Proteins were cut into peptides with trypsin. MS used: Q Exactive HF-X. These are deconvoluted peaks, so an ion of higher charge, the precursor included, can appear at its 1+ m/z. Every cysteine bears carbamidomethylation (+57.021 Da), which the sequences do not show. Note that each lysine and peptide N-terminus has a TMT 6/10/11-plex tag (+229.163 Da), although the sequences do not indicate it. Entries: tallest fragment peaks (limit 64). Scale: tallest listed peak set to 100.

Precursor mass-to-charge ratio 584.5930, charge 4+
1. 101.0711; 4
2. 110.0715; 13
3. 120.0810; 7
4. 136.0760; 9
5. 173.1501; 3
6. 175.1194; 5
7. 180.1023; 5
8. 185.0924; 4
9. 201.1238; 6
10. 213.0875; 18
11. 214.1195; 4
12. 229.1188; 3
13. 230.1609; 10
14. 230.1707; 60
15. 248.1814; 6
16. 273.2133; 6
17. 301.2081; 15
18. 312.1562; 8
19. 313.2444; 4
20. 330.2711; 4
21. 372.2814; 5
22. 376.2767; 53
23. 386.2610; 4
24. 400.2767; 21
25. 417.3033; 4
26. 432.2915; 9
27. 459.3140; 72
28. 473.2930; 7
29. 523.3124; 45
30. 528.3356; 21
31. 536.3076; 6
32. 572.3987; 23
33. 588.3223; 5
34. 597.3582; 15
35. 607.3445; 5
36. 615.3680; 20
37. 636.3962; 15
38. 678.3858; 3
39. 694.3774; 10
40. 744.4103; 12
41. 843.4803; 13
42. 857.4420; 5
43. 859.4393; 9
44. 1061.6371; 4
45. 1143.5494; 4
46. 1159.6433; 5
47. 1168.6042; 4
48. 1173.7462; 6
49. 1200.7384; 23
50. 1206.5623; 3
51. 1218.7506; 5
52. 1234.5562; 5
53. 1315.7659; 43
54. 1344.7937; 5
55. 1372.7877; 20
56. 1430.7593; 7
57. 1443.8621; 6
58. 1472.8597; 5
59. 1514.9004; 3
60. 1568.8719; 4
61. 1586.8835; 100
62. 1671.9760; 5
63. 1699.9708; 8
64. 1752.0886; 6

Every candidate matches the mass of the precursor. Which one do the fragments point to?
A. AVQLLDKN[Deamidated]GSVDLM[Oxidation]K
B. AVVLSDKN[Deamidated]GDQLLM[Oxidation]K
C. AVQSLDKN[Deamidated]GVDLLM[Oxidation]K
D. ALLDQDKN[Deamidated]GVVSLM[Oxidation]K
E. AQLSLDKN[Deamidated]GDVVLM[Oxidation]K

Choice C, AVQSLDKN[Deamidated]GVDLLM[Oxidation]K.

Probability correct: 98%
Fragment annotation:
  376.2767 y1
  523.3124 y2
  636.3962 y3
  301.2081 b1
  400.2767 b2
  528.3356 b3
  615.3680 b4
  843.4803 b6
  1200.7384 b7
  1315.7659 b8
  1372.7877 b9
  1586.8835 b11
  1699.9708 b12
  459.3140 y2-CH4SO
  572.3987 y3-CH4SO
  597.3582 b4-H2O
  678.3858 b9-NH3^2
  1568.8719 b11-H2O
  273.2133 a1
  372.2814 a2
  1344.7937 a9
  1671.9760 a12
  201.1238 internal SL
  229.1188 internal LD
  473.2930 internal DK
  588.3223 internal DKN[Deamidated]
  101.0711 imm Q
  230.1707 tag ion